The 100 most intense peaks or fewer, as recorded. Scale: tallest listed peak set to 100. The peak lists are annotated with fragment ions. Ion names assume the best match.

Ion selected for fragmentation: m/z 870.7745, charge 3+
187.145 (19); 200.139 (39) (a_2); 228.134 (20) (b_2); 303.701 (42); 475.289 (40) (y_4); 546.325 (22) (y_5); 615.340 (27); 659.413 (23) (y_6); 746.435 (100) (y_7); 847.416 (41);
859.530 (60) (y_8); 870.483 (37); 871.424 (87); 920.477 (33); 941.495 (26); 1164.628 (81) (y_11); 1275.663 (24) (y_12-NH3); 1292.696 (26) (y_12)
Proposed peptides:
- QVYLTSPDDWLQSSMISLATQVK - 0.90
Mods: none | Theoretical neutral mass: 2609.3047 Da | Mass error: -1.2 ppm | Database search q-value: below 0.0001 | Order taken from the database: Q1-V2, Y3-L11, S13-M15, T20-K23

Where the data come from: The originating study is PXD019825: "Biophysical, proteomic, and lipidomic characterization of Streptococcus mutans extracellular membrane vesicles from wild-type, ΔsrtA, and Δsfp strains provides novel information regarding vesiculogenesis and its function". The material is from Streptococcus mutans serotype C. Sample details: material: cytoplasmic membrane; medium: Terleckyj defined medium; genotype: sfp deletion. Digestion of the proteins employed trypsin. Acquired on Q Exactive HF.